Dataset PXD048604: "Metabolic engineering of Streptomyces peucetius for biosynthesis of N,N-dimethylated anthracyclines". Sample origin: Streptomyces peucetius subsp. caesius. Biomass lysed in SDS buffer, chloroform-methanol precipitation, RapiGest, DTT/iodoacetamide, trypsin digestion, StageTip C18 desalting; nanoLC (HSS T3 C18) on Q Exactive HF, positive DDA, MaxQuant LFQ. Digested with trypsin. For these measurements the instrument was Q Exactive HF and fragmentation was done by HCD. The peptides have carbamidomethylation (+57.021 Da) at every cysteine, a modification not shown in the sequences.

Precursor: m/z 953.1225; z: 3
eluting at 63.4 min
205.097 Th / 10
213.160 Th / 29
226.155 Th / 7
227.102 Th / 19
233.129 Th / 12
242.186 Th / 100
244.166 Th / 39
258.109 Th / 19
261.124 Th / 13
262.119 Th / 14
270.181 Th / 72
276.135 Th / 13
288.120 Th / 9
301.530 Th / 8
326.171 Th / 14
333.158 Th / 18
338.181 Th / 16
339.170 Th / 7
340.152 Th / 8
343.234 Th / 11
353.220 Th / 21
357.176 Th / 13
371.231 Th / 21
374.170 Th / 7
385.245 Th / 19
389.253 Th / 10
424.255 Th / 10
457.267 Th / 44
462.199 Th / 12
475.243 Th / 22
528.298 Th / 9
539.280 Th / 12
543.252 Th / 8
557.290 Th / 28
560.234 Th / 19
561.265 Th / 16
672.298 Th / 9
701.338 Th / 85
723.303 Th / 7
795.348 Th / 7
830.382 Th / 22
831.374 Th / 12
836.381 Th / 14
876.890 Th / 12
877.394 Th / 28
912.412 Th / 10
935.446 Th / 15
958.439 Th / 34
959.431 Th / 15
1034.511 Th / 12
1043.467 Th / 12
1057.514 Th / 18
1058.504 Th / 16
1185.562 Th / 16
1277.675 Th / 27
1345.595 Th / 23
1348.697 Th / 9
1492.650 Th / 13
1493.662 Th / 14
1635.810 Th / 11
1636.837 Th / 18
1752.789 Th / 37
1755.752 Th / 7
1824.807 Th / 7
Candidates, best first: {"VIGFQEVFNAPYFCQVQEPEHYR": "99%"}
Modified residues: only the fixed ones
Formula: C132H185N33O37S
Monoisotopic mass: 2856.3330 Da
Error: +4.4 ppm
Explained intensity: 56%
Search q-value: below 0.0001
Organism: Streptomyces peucetius
Stretches of unproven order: V1-I2, F4-N9, P11-Y12, P19-E20, Y22-R23
Fragment ions:
338.181	y2
475.243	y3
701.338	y5
830.382	y6
958.439	y7
1057.514	y8
1185.562	y9
1345.595	y10
1492.650	y11
1752.789	y13
876.890	y13 2+
912.412	y14 2+
213.160	b2
270.181	b3
1034.511	b9
242.186	a3
205.097	internal GF
227.102	internal EP
233.129	internal PY-CO
258.109	internal QE
261.124	internal PY
262.119	internal FN
276.135	internal FQ
333.158	internal GFQ
357.176	internal QEV
462.199	internal GFQE
795.348	internal PYFCQV
1493.662	y11 isotope